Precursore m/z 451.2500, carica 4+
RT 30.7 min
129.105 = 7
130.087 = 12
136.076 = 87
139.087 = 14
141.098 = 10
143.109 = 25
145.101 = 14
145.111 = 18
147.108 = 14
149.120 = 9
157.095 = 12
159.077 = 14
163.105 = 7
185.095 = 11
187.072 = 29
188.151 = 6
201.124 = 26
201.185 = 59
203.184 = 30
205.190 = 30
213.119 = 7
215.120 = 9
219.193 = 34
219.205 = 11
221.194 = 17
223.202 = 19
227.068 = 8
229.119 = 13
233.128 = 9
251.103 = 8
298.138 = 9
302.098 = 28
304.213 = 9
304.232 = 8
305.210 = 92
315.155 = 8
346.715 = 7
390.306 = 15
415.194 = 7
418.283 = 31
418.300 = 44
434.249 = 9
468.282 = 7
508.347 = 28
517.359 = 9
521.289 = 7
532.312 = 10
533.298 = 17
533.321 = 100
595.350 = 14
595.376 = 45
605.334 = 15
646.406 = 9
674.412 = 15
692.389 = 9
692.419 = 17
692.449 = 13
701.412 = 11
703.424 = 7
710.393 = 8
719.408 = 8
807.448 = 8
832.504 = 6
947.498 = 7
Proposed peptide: (+304.21)-LDLGEDYPSGK(+304.21)
Probability correct: 99%
Mods: an iTRAQ 8-plex tag on the N-terminus and an iTRAQ 8-plex tag on K11; Molecular formula: C66[13C]14H128N18[15N]2O26; Matched intensity: 42%; Backbone bonds with an ion: 8 of 10; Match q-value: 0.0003; Taxon: Felis catus; Order not shown by the fragments: E5-D6, G10-K11
Assignments: Imm-Y (136.076), int(GED) (302.098), tag ion (305.210), y4²⁺ (346.715), a1 (390.306), b1 (418.300), y2 (508.347), b2 (533.321), y3 (595.376), b3 (646.406), y4-H2O (674.412), y4 (692.419), b4 (703.424), b6 (947.498)

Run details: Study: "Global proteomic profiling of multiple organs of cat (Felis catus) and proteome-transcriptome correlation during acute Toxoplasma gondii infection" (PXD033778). The sample material stems from Felis catus. Protease used: trypsin. These spectra were measured on TripleTOF 5600.